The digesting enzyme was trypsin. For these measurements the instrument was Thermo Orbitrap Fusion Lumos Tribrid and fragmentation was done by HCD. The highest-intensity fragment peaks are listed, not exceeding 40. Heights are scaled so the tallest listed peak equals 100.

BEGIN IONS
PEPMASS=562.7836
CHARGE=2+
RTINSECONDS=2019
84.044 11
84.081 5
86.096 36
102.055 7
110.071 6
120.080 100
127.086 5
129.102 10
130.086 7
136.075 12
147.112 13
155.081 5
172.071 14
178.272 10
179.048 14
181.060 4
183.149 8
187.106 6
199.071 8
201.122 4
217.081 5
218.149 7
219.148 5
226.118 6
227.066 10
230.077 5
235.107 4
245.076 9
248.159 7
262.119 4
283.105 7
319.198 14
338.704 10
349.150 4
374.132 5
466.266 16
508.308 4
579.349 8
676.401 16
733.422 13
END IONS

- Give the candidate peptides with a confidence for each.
  EDFGPLFTAK
Certainty: almost certain

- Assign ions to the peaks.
  147.112 is y1; 218.149 is y2; 319.198 is y3; 466.266 is y4; 579.349 is y5; 676.401 is y6; 338.704 is y6^2; 733.422 is y7; 245.076 is b2; 129.102 is y1-18; 130.086 is y1-17; 201.122 is y2-17; 227.066 is b2-18; 374.132 is b3-18; 102.055 is a1; 217.081 is a2; 127.086 is int. GP-28; 155.081 is int. GP; 84.044 is immonium E-18; 84.081 is immonium K-17; 86.096 is immonium L/I; 120.080 is immonium F